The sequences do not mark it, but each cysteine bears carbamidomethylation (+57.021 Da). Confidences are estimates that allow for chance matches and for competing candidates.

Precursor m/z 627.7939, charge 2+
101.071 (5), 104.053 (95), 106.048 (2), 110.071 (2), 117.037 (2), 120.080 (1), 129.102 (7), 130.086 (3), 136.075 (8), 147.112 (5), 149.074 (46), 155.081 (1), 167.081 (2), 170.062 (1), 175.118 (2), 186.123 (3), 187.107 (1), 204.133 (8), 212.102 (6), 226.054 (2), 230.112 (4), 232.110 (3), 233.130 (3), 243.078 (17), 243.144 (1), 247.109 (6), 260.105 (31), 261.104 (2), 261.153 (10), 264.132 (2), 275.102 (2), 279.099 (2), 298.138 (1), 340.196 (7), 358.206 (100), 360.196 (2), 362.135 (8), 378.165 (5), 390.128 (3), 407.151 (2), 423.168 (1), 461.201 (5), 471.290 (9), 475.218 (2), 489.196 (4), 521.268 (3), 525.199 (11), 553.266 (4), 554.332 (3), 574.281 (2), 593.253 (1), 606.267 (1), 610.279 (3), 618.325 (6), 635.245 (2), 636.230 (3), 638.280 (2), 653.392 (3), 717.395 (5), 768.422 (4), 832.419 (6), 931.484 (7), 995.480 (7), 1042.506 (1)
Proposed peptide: MQYDVM(ox)IPGGK
Certainty: confident, 99%
Formula: C54H87N13O17S2 | Precursor mass error: -4.1 ppm | Explained intensity: 79% | From protein: Uncharacterized protein (NITMOv2_4475, A0A0K2GIZ3) | Protein positions: 192-202 | Precursor neutral mass: 1253.573 Da | Stretches of unproven order: M1-Q2
Assignments:
  101.07 imm Q
  104.05 imm M
  129.10 y1-H2O
  130.09 y1-NH3
  136.08 imm Y
  147.11 y1
  155.08 internal PG
  186.12 y2-H2O
  187.11 y2-NH3
  204.13 y2
  212.10 internal PGG
  232.11 a2
  243.08 b2-NH3
  243.14 y3-H2O
  247.11 internal VM(ox)
  260.11 b2
  261.15 y3
  279.10 internal YD
  340.20 y4-H2O
  358.21 y4
  360.20 internal VM(ox)I
  362.14 internal DVM(ox)
  378.17 internal YDV
  407.15 internal QYD
  423.17 b3
  471.29 y5
  475.22 internal DVM(ox)I
  525.20 internal YDVM(ox)
  553.27 y10-H2O²⁺
  618.33 y6
  653.39 y7-CH4SO
  717.40 y7
  768.42 y8-CH4SO
  832.42 y8
  931.48 y9-CH4SO
  995.48 y9

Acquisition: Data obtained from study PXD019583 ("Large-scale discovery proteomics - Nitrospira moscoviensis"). Taxonomy: Nitrospira moscoviensis. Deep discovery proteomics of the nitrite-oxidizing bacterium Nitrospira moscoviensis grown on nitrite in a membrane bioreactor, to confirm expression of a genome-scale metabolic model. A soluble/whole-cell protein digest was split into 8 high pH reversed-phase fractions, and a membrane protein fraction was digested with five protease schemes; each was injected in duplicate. Sample conditions: run type: fraction series; strain: M-1; genome: NZ_CP011801.1; material: cells; medium: NOB mineral salts medium with nitrite; setting: membrane bioreactor, steady state; extract: soluble protein fraction, high pH reversed-phase fractionated; fraction: high pH fraction 4. The protein sample was treated with trypsin for digestion. Spectra were acquired on Q Exactive.